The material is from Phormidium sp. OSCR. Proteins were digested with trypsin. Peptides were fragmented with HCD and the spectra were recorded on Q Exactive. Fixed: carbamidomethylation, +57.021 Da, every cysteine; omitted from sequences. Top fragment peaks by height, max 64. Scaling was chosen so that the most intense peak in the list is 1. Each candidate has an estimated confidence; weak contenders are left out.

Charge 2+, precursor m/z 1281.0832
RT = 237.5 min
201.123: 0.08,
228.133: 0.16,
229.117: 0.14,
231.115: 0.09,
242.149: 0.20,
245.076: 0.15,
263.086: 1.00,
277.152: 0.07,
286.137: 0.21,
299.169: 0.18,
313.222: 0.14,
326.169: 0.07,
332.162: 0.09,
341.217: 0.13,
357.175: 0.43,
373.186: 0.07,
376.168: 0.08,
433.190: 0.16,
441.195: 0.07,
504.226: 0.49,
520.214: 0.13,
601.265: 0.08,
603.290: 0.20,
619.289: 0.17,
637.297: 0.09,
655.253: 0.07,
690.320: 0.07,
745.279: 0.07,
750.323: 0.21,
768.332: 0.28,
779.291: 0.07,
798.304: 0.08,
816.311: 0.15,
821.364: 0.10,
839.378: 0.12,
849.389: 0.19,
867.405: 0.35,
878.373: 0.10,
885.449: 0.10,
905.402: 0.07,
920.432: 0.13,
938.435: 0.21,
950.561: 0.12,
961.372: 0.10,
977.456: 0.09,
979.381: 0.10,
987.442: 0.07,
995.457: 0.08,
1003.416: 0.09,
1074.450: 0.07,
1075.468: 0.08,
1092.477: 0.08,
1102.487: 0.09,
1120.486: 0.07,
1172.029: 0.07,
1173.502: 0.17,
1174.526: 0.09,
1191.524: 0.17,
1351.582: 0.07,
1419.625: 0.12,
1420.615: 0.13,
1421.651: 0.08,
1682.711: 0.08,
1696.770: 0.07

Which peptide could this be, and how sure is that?
MVTYCLVAGGTGPMDEYLVAGIDE
Est. probability: 99%

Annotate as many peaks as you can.
int VT 201.123, int VAG 228.133, int ID 229.117, b2 231.115, int AGI 242.149, y2-H2O 245.076, y2 263.086, int YL 277.152, int GID 286.137, b3 332.162, int LVAG 341.217, int AGID 357.175, int CLV 373.186, y3 376.168, y4 433.190, y5 504.226, y6 603.290, b5 655.253, b6-H2O 750.323, b6 768.332, b7-H2O 849.389, b7 867.405, b8-H2O 920.432, b8 938.435, b9-H2O 977.456, b9 995.457, y12 1351.582, b14-H2O 1420.615, b16 1682.711

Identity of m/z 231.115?
The annotation at m/z 231.115 is b2, which stands for the first 2 residues (MV), charge 1+.

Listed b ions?
b2, b3, b5, b6, b7, b8, b9 and b16.